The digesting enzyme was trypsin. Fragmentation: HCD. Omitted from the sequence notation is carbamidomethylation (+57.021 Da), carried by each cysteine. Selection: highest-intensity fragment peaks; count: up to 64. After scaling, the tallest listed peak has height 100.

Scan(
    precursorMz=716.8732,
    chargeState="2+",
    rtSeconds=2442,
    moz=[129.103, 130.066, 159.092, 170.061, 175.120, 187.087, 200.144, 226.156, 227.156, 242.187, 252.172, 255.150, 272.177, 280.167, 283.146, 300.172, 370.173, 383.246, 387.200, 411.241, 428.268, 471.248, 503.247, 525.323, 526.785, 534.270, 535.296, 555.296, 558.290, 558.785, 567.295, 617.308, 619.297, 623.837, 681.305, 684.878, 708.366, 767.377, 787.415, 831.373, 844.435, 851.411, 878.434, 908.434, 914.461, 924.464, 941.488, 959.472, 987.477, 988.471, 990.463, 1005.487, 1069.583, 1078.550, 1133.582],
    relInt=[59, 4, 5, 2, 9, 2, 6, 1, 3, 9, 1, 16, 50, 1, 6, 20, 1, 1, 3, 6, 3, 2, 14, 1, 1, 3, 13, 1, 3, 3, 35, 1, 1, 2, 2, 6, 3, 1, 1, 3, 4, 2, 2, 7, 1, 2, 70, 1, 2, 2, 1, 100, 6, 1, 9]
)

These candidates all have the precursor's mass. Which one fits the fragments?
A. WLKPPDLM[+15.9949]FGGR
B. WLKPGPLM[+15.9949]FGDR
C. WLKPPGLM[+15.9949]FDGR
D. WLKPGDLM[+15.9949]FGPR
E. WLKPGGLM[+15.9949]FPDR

E. In terms of matched b and y ions, the counts are 10 for A, 11 for B, 10 for C, 12 for D and 14 for E.

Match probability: 98%
Fragment matches:
- 175.120: y1
- 387.200: y3
- 534.270: y4
- 681.305: y5
- 851.411: y7
- 908.434: y8
- 1005.487: y9
- 503.247: y9^2+
- 1133.582: y10
- 567.295: y10^2+
- 623.837: y11^2+
- 300.172: b2
- 428.268: b3
- 525.323: b4
- 370.173: y3-NH3
- 617.308: y5-CH4SO
- 787.415: y7-CH4SO
- 844.435: y8-CH4SO
- 941.488: y9-CH4SO
- 987.477: y9-H2O
- 471.248: y9-CH4SO^2+
- 1069.583: y10-CH4SO
- 535.296: y10-CH4SO^2+
- 558.290: y10-H2O^2+
- 558.785: y10-NH3^2+
- 411.241: b3-NH3
- 272.177: a2
- 684.878: prec-CH4SO^2+
- 708.366: prec-NH3^2+
- 226.156: int. KP
- 242.187: int. LK
- 619.297: int. PGGLM[+15.9949]F
- 159.092: immonium W